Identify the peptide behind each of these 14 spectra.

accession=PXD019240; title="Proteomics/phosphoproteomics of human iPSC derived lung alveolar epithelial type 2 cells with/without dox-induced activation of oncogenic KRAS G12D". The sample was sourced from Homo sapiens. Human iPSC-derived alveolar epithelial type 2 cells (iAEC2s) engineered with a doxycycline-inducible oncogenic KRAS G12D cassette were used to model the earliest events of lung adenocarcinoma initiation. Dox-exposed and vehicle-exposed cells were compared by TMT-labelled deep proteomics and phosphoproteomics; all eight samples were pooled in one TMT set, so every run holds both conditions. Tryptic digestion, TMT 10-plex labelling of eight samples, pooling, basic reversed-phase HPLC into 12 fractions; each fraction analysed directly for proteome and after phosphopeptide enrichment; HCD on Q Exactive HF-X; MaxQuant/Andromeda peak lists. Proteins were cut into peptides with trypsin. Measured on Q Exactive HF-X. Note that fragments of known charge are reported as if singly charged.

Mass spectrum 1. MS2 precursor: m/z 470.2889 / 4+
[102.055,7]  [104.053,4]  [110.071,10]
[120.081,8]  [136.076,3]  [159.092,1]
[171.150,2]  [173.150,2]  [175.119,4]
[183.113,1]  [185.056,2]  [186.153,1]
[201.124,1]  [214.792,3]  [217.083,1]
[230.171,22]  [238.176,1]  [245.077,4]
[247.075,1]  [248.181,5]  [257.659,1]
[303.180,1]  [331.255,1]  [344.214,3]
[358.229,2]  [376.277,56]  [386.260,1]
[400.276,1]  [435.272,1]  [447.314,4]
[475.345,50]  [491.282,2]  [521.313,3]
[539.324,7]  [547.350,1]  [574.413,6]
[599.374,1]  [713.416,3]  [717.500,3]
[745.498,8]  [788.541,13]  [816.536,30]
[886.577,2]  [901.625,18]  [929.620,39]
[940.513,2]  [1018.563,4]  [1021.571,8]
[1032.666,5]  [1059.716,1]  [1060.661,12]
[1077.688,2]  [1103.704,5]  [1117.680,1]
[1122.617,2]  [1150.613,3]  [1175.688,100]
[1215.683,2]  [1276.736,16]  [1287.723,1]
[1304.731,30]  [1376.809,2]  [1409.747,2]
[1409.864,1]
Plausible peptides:
1) (+229.16)-GTK(+229.16)ALMDEVVK(+229.16)	99%
Peak identities:
1175.688	b7
376.277	y1
475.345	y2
929.620	b5
1304.731	b8
816.536	b4
230.171	cleaved tag
901.625	a5
1276.736	a8
788.541	a4
1060.661	b6
745.498	b3
102.055	imm(E)
574.413	y3
1032.666	a6
104.053	imm(M)
245.077	DE internal
717.500	a3
238.176	y2^2
247.075	MD internal
217.083	DE-CO internal

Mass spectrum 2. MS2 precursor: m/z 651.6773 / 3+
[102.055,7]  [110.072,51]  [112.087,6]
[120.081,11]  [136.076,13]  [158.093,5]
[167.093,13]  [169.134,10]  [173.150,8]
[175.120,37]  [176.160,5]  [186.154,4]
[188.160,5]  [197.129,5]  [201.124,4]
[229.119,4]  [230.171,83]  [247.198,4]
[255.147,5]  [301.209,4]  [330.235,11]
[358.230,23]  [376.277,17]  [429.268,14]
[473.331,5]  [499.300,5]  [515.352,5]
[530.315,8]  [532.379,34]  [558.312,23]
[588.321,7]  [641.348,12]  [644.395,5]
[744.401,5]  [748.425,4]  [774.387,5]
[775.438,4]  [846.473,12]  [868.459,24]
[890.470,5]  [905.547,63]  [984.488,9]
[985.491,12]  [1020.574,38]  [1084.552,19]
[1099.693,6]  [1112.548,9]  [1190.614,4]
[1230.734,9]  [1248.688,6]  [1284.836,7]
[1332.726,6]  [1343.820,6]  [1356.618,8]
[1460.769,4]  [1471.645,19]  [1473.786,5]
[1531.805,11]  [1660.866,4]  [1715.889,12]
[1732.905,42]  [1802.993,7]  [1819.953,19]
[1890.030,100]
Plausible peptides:
1) (+229.16)-QAEM(+15.99)LDDLMEK(+229.16)R	99%
Peak identities:
230.171	cleaved tag
905.547	y5
1020.574	y6
175.120	y1
532.379	y2
358.230	b1
558.312	b3
429.268	b2
641.348	b4-CH4SO
330.235	a1
1531.805	y11-CH4SO
984.488	b7-CH4SO
530.315	a3
102.055	imm(E)
1248.688	y8
112.087	imm(R-NH3)
158.093	y1-NH3
515.352	y2-NH3
644.395	y3-NH3
775.438	y4-NH3
1460.769	y10-CH4SO

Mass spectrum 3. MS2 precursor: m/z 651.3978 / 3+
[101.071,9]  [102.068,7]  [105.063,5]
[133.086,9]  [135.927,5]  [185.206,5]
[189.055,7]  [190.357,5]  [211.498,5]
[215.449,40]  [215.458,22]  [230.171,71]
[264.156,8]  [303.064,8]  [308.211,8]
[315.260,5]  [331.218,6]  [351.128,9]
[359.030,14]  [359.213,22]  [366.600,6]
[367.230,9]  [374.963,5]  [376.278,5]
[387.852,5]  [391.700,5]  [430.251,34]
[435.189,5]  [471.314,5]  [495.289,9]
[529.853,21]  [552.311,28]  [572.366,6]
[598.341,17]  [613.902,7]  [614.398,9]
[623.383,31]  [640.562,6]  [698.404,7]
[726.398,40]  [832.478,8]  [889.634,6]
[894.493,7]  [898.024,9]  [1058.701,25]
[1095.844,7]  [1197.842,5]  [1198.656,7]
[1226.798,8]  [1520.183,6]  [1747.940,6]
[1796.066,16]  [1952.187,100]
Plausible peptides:
1) (+229.16)-EAPAQPAPEK(+229.16)VK(+229.16)	99%
Peak identities:
1952.187	precursor
230.171	cleaved tag
726.398	b5
430.251	b2
1058.701	y5
359.213	b1
529.853	y5^2
598.341	b4
101.071	imm(Q)
1226.798	y7
894.493	b7
613.902	y7^2
698.404	a5
331.218	a1
376.278	y1

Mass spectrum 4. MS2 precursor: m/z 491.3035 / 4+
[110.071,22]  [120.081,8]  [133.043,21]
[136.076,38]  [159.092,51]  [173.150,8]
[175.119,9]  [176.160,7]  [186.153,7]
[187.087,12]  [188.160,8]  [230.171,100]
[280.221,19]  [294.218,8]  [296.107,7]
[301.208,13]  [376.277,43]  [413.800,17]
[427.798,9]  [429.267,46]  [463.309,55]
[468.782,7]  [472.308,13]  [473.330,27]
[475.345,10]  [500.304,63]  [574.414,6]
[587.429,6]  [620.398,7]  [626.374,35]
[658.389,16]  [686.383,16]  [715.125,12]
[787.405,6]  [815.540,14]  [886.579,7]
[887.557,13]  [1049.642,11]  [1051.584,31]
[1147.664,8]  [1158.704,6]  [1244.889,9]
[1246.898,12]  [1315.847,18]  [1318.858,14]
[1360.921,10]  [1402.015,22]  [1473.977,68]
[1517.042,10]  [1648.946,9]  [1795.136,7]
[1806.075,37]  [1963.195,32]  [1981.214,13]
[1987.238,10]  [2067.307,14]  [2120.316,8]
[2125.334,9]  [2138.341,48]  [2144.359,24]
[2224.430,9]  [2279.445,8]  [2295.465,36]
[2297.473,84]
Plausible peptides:
1) (+229.16)-IK(+229.16)DAYHMLK(+229.16)R	85%
Peak identities:
230.171	cleaved tag
136.076	imm(Y)
110.071	imm(H)
815.540	b3
1049.642	b5
175.119	y1
1147.664	y7
886.579	b4

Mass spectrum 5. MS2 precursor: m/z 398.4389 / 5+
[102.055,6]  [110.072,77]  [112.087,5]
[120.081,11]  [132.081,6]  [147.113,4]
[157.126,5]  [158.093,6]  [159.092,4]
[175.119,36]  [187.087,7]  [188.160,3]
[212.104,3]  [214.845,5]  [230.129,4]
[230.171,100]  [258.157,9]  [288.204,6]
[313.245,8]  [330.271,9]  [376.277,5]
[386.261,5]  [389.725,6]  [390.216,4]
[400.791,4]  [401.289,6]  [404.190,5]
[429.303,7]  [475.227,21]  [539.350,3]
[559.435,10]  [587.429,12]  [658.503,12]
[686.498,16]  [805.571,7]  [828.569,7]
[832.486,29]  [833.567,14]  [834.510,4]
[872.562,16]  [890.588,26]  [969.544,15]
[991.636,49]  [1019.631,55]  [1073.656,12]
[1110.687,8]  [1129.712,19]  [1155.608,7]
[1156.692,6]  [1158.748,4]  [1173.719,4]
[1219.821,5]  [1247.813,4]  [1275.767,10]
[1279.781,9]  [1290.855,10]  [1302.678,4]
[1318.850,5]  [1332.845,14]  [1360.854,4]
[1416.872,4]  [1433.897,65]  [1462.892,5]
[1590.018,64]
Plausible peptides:
1) (+229.16)-K(+229.16)VFGEHK(+229.16)ANDR	99%
Peak identities:
230.171	cleaved tag
110.072	imm(H)
1019.631	b5
991.636	a5
175.119	y1
832.486	y5
890.588	b4
475.227	y4
686.498	b2
969.544	y6
833.567	b3
587.429	b1
658.503	a2
120.081	imm(F)
559.435	a1
1155.608	y8
429.303	K(+229.16)A internal
805.571	a3
102.055	imm(E)
158.093	y1-NH3
1156.692	b6
112.087	imm(R-NH3)
404.190	y3
1302.678	y9

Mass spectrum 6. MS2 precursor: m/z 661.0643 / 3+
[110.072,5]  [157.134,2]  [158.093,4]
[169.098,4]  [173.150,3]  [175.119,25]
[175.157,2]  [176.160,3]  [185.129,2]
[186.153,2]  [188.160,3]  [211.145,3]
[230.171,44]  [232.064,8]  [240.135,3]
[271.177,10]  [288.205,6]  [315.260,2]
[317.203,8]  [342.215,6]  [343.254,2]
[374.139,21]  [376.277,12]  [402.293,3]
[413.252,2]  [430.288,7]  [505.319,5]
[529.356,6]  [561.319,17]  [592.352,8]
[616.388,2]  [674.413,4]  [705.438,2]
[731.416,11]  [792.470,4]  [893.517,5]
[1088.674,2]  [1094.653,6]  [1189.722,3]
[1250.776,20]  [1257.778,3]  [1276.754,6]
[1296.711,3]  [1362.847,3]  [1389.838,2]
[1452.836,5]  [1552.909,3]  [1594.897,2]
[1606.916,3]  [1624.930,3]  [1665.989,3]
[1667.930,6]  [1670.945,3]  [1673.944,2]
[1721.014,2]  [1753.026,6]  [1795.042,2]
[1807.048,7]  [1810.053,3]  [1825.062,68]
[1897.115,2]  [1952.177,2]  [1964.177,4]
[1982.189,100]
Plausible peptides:
1) (+229.16)-SLVSDK(+229.16)TSISEK(+229.16)	99%
Peak identities:
230.171	cleaved tag
1250.776	y7
376.277	y1
731.416	b5
317.203	b1
592.352	y3
430.288	b2
529.356	b3
1276.754	b8
893.517	y6
1452.836	y9
505.319	y2
792.470	y5
402.293	a2
1189.722	b7
1088.674	b6
616.388	b4
1389.838	b9
705.438	y4

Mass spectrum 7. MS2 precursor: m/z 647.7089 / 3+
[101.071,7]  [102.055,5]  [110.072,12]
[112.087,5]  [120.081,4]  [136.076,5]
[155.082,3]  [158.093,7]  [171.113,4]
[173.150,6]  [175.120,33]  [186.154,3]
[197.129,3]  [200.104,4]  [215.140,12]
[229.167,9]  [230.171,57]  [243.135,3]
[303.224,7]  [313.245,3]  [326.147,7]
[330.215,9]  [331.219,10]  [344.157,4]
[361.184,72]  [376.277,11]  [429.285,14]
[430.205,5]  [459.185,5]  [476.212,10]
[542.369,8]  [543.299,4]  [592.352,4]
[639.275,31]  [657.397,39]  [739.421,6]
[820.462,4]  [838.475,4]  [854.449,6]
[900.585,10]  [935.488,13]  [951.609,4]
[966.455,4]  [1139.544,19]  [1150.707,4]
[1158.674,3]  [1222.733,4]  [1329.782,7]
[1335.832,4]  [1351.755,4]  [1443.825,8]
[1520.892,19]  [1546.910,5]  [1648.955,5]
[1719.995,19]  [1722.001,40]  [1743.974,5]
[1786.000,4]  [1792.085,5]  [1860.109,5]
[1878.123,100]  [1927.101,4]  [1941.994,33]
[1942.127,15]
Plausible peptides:
1) (+229.16)-TM(+15.99)ELAAQSMK(+229.16)K(+229.16)	90%
Peak identities:
230.171	cleaved tag
376.277	y1
331.219	b1
303.224	a1
101.071	imm(Q)
102.055	imm(E)
1546.910	y10-CH4SO
951.609	y4
543.299	b3-CH4SO
1150.707	y6

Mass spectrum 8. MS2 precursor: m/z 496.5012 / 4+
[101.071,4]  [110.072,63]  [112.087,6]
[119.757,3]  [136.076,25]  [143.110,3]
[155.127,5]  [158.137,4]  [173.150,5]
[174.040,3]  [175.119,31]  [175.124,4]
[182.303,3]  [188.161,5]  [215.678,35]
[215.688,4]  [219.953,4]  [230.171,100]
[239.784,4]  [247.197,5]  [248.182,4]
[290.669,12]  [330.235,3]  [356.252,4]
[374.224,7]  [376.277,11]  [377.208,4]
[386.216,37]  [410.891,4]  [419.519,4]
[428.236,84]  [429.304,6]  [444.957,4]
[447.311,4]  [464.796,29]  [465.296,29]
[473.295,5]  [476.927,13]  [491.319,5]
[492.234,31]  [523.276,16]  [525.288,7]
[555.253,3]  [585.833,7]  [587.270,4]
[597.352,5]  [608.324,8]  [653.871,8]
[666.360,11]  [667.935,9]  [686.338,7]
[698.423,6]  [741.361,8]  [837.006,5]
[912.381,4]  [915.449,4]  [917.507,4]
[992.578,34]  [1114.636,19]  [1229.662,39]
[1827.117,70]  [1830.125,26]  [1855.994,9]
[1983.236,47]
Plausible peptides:
1) (+229.16)-M(+15.99)DPTDAK(+229.16)YHM(+15.99)QR	90%
Peak identities:
230.171	cleaved tag
428.236	b2-CH4SO
110.072	imm(H)
1229.662	y8-CH4SO
386.216	y3-CH4SO
492.234	b2
175.119	y1
136.076	imm(Y)
1114.636	y7-CH4SO
523.276	y4-CH4SO
741.361	b5-CH4SO
608.324	b7-H2O^2
686.338	y5-CH4SO
525.288	b3-CH4SO
112.087	imm(R-NH3)
587.270	y4
377.208	b1
101.071	imm(Q)

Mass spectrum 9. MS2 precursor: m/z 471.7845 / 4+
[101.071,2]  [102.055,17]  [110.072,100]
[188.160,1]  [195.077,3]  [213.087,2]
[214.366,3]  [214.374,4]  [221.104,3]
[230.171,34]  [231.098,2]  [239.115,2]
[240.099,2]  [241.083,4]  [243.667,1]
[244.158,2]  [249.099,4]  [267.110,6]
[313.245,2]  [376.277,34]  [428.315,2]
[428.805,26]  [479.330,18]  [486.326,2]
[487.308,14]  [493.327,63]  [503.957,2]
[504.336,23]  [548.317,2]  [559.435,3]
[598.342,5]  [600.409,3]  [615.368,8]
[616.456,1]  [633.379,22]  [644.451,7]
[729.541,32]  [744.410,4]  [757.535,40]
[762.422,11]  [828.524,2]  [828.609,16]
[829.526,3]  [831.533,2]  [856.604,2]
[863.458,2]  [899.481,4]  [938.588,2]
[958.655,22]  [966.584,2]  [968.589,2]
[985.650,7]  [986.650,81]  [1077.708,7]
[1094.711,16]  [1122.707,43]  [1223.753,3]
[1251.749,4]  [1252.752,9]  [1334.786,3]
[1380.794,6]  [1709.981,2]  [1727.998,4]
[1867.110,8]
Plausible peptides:
1) (+229.16)-K(+229.16)GIVEHEEQK(+229.16)	99%
Peak identities:
110.072	imm(H)
493.327	b5^2
1122.707	b6
757.535	b3
376.277	y1
230.171	cleaved tag
729.541	a3
428.805	b4^2
504.336	y2
633.379	y3
102.055	imm(E)
1094.711	a6
828.609	a4
487.308	y2-NH3
762.422	y4
615.368	y3-H2O
644.451	b2
985.650	b5
1380.794	b8
267.110	EH internal
744.410	y4-H2O
249.099	EH-H2O internal
1251.749	b7
899.481	y5
1223.753	a7
559.435	a1
856.604	b4
244.158	y2-NH3^2
486.326	y2-H2O
101.071	imm(Q)
239.115	EH-CO internal
616.456	a2

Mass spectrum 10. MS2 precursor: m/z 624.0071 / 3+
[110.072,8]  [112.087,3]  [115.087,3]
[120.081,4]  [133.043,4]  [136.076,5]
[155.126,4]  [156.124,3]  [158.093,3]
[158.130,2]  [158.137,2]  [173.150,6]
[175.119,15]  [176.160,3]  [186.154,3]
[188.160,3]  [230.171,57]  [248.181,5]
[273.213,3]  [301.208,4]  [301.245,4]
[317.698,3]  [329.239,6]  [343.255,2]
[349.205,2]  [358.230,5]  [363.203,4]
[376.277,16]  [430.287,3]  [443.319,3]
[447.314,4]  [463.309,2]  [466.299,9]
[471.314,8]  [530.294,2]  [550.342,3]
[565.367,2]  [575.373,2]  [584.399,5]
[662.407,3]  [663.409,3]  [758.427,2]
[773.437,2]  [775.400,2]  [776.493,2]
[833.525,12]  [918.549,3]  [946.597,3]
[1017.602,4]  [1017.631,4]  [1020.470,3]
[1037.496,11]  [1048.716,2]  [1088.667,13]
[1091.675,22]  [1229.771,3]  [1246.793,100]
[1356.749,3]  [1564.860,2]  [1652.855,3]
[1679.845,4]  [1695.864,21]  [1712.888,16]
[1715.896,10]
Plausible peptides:
1) (+229.16)-MREEFDK(+229.16)IGMR	90%
Peak identities:
230.171	cleaved tag
175.119	y1
833.525	y5
1037.496	b6
120.081	imm(F)
158.093	y1-NH3
112.087	imm(R-NH3)
1020.470	b6-NH3
775.400	b4
1564.860	b9

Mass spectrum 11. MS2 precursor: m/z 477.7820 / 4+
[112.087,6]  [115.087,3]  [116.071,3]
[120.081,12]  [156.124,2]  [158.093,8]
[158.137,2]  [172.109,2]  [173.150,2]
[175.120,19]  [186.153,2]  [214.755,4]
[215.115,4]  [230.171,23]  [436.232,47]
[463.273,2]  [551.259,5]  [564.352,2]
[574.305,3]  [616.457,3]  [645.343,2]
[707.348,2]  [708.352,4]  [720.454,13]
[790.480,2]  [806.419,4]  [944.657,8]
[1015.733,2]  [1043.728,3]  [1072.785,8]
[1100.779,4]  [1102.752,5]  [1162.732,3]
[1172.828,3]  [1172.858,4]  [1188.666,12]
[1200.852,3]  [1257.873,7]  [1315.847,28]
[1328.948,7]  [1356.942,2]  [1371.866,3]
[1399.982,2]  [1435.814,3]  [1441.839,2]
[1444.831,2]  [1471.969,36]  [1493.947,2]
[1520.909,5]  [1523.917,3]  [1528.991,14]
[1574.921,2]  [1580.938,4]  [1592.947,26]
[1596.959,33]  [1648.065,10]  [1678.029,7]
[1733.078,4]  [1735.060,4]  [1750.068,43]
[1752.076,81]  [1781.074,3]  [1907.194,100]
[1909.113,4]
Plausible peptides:
1) (+229.16)-ESQAAK(+229.16)DLLYRR	90%
Peak identities:
230.171	cleaved tag
175.120	y1
720.454	y5
1188.666	b7
158.093	y1-NH3
112.087	imm(R-NH3)
574.305	b3
645.343	b4

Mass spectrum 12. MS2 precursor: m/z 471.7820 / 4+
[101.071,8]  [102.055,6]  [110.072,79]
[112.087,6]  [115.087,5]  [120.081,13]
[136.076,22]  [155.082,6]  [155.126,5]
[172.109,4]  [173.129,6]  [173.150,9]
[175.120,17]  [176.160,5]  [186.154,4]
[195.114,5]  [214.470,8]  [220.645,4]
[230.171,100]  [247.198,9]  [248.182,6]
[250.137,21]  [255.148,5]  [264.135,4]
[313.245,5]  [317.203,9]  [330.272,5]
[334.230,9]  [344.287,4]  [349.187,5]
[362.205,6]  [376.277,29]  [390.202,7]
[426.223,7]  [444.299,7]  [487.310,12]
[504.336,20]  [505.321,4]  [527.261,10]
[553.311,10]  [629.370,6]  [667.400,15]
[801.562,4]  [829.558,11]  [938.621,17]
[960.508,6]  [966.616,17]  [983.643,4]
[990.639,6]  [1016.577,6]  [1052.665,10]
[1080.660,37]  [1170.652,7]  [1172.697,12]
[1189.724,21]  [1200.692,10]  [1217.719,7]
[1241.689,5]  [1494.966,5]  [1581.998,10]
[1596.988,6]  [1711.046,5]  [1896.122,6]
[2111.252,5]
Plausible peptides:
1) (+229.16)-IEK(+229.16)HNHYQK(+229.16)	99%
Peak identities:
230.171	cleaved tag
110.072	imm(H)
1080.660	b5
376.277	y1
136.076	imm(Y)
1189.724	a6
504.336	y2
966.616	b4
938.621	a4
667.400	y3
487.310	y2-NH3
829.558	b3
1052.665	a5
1200.692	b6-NH3
101.071	imm(Q)
444.299	a2
1217.719	b6
102.055	imm(E)
801.562	a3

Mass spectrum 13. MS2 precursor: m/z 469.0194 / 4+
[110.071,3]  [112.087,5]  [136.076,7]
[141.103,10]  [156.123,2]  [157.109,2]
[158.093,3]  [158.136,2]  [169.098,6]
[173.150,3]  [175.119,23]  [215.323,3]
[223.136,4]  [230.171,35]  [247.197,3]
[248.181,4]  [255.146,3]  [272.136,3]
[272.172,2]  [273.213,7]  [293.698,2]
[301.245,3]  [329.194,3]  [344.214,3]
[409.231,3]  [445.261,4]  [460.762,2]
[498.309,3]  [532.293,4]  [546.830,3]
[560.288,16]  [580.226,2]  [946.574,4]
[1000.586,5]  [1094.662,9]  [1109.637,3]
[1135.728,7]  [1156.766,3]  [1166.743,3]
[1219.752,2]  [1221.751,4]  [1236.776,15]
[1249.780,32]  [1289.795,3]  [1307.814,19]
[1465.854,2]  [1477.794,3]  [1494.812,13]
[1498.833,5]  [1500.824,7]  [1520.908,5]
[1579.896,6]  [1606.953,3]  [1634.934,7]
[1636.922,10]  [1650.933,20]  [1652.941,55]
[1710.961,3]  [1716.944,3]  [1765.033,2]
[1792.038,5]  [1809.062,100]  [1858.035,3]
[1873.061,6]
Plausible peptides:
1) (+229.16)-NTDM(+15.99)K(+229.16)YK(+229.16)NR	90%
Peak identities:
230.171	cleaved tag
1249.780	y6-CH4SO
175.119	y1
560.288	b3
136.076	imm(Y)
1873.061	precursor
1000.586	b5-CH4SO
112.087	imm(R-NH3)
1520.908	b7-CH4SO
532.293	a3
445.261	b2
158.093	y1-NH3
1166.743	y5
344.214	b1
272.136	y2-NH3
157.109	y1-H2O
1465.854	y8-CH4SO

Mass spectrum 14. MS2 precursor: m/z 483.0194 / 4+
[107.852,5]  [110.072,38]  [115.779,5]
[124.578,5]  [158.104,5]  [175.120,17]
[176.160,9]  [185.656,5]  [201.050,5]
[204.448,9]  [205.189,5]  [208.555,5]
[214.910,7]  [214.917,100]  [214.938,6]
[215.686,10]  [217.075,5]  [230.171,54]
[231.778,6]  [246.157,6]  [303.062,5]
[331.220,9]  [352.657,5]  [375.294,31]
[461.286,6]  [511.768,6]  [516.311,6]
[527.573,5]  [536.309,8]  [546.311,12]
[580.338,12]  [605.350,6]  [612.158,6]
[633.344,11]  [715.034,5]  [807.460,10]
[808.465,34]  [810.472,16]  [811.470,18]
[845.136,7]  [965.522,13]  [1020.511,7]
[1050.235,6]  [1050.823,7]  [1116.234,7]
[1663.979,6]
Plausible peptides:
1) (+229.16)-SASASHQADIK(+229.16)EAR	90%
Peak identities:
230.171	cleaved tag
110.072	imm(H)
175.120	y1
580.338	y8^2
546.311	b4
633.344	b5
605.350	a5
246.157	y2
516.311	y7^2